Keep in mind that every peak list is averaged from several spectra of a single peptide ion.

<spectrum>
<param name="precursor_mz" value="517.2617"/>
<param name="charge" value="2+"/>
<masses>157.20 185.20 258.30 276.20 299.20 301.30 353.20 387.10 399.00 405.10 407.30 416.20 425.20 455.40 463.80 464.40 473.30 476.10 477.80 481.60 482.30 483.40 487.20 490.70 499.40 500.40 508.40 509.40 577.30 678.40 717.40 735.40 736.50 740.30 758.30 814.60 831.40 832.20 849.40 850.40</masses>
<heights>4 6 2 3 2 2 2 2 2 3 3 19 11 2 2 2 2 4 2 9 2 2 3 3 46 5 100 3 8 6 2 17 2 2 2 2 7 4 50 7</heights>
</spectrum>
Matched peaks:
276.20  y2
405.10  y3
577.30  y5
678.40  y6
735.40  y7
849.40  y8
425.20  y8^2
481.60  y9^2
185.20  b2
299.20  b3
717.40  y7-H2O
831.40  y8-H2O
416.20  y8-H2O^2
740.30  b8-H2O
157.20  a2
508.40  p-H2O^2
736.50  y7 isotope
850.40  y8 isotope
Peptide call: ALNGTTAEEK, 0.99
Modified residues: none
Monoisotopic mass: 1032.5088 Da
Protein match: Elongation factor 1-gamma (tef3, P40921)
Order not shown by the fragments: T6-A7, E9-K10

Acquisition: The sample analysed here came from Schizosaccharomyces pombe. Fragmentation was carried out by CID. Fragment masses are of low resolution, good to about 0.5 m/z.